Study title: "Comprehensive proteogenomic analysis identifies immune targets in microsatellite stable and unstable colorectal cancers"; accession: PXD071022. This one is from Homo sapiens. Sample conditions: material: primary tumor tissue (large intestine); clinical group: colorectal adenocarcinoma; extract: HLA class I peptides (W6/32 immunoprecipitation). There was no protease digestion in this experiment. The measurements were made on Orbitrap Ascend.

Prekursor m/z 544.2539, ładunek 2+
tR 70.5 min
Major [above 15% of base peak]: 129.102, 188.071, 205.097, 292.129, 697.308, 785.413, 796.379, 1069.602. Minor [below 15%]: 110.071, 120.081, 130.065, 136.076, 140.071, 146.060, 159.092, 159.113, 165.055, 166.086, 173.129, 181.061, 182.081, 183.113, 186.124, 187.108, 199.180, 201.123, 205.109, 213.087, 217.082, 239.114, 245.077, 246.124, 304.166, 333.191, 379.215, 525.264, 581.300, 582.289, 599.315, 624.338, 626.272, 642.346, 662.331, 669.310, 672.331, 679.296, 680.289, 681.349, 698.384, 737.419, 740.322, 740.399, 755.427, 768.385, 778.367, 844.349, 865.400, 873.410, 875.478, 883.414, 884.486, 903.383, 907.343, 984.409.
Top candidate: HTIGCNAVSW
Confidence: 99%
Modifications: none
Theoretical neutral mass: 1086.4917 Da
Mass error: +1.5 ppm
Backbone bonds with an ion: 5 of 9
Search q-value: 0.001
Source protein: Protein SEC13 homolog (SEC13, P55735)
Position in protein: 149-158
Observed mass: 1086.493 Da
Order taken from the database: H1-T2, I3-N6
Peak annotations: y1 at 205.097; y2 at 292.129; b2 at 239.114; b6 at 626.272; b7 at 697.308; b8 at 796.379; b9 at 883.414; b7-NH3 at 680.289; b8-H2O at 778.367; b9-H2O at 865.400; a7 at 669.310; a8 at 768.385; imm(H) at 110.071; imm(W) at 159.092